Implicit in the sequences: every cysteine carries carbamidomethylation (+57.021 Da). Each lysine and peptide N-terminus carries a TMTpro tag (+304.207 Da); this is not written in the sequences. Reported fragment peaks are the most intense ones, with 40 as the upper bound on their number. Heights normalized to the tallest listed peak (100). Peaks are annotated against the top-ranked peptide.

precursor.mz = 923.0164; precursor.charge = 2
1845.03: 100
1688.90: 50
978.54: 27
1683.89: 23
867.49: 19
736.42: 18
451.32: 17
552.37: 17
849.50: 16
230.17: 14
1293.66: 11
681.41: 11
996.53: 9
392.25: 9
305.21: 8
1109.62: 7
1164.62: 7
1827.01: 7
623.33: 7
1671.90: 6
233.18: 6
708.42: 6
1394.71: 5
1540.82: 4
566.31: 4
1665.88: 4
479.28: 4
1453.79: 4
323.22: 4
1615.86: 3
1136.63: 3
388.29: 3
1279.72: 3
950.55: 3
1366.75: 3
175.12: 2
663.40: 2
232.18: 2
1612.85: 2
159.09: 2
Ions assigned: 1845.03 is precursor | 978.54 is b7 | 867.49 is y4 | 736.42 is b5 | 451.32 is y1 | 552.37 is y2 | 849.50 is b6 | 1293.66 is b9 | 681.41 is y3 | 996.53 is y5 | 392.25 is b1 | 305.21 is whole tag | 1109.62 is y6 | 1164.62 is b8 | 623.33 is b4 | 708.42 is a5 | 1394.71 is b10 | 566.31 is b3 | 479.28 is b2 | 1453.79 is y10 | 1136.63 is a8 | 1279.72 is y8 | 950.55 is a7 | 1366.75 is y9 | 663.40 is y3-H2O | 159.09 is imm. W
Match: SSSGLLEWETK
Assignment confidence: 99%
Modified residues: only the fixed ones; Theoretical neutral mass: 1844.0177 Da; Precursor mass error: +0.3 ppm; Explained intensity: 71%; Bonds covered: 10 of 10; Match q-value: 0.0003; Protein's organism: Python bivittatus; Observed mass: 1844.018 Da; Residues the ladder does not order: none

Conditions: The sample originates from Python bivittatus. The sample: material: heart ventricle tissue; mixed: pooled feeding timepoints (TMT multiplex). Protease: trypsin. Instrument used: Q Exactive HF-X. These are deconvoluted peaks, so an ion of higher charge, the precursor included, can appear at its 1+ m/z.